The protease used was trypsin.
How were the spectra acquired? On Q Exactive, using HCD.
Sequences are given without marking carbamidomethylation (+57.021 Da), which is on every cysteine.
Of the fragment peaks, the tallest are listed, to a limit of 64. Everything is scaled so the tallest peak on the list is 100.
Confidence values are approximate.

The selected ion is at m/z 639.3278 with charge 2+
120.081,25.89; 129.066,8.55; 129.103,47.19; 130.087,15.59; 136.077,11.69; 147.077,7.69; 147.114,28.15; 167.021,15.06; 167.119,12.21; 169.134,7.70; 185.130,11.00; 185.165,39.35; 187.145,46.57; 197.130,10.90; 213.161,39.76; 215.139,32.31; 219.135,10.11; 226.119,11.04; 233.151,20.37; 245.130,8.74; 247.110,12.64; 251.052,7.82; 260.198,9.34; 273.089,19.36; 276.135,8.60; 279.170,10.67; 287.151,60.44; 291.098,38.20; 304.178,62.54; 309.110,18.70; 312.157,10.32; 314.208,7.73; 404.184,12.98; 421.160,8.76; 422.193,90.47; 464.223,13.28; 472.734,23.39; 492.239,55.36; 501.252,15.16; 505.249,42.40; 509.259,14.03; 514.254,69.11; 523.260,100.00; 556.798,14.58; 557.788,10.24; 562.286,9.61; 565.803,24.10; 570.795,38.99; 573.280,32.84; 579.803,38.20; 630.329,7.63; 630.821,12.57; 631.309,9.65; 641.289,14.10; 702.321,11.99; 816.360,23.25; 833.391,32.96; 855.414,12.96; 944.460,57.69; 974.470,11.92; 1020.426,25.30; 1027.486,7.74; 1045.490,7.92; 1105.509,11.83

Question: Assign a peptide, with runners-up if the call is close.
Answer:
#1 FRPGDENKTIT [99%]

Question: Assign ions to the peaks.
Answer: 523.260 b9++, 514.254 b9-H2O++, 304.178 b2+, 287.151 b2-NH3+, 944.460 b8+, 570.795 b10-H2O++, 579.803 b10++, 573.280 b5+, 215.139 y2-H2O+, 120.081 immonium F, 565.803 y10++, 472.734 b8++, 816.360 b7+, 233.151 y2+, 556.798 y10-H2O++, 641.289 int(PGDENK), 464.223 b8-NH3++, 630.821 precursor-NH3++, 702.321 b6+, 974.470 y9+, 1045.490 b9+, 1027.486 b9-H2O+, 630.329 precursor-H2O++

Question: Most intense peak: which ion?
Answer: Peak m/z 523.260 -> b9++: the first 9 residues (FRPGDENKT), charge 2+.

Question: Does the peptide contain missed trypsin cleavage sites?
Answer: Missed sites: 1, after K8.

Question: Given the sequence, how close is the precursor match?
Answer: Computed m/z 639.3279, giving -0.1 ppm error.